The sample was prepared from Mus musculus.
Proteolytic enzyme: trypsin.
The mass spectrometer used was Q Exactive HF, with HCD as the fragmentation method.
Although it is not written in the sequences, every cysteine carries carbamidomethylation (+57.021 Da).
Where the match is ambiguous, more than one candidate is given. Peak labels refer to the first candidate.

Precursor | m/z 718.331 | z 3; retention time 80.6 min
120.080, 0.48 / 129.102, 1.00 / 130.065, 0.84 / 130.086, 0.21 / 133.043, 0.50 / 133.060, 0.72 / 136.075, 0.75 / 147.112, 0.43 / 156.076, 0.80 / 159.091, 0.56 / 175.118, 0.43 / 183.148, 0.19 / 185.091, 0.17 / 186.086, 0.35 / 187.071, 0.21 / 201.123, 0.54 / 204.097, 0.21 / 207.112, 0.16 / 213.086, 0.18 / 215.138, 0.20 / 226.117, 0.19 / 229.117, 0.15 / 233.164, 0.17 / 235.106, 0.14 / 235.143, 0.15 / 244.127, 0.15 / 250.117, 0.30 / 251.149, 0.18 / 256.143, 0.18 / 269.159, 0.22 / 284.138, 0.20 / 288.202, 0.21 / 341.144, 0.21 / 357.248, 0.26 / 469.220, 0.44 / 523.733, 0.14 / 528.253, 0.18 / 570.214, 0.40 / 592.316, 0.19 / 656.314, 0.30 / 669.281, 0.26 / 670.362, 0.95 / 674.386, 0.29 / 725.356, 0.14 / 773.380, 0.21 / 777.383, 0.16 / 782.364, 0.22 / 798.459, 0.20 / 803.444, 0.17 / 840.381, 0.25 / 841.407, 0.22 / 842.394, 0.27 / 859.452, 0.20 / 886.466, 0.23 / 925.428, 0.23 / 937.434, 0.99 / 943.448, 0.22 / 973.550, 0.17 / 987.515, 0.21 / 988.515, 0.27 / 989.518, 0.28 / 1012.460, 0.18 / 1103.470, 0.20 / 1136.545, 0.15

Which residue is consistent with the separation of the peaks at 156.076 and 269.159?
Peak-to-peak difference 113.083; matches leucine or isoleucine (L/I), residue mass 113.084.

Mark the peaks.
133.043 = imm. C(cam), 136.075 = imm. Y, 156.076 = y1+, 159.091 = imm. W, 250.117 = a2+, 251.149 = y2-H2O+, 269.159 = y2+, 341.144 = int(PDQ), 469.220 = y8++, 528.253 = b4+, 570.214 = int(PDQND), 656.314 = b5+, 669.281 = int(PDQNDV), 725.356 = y6+, 840.381 = y7+, 842.394 = b6+, 925.428 = b7-H2O+, 937.434 = y8+, 943.448 = b7+, 1103.470 = b8+

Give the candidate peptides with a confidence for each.
NYLHQWTCLPDQNDVIH
Probability: 99%

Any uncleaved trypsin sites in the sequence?
None.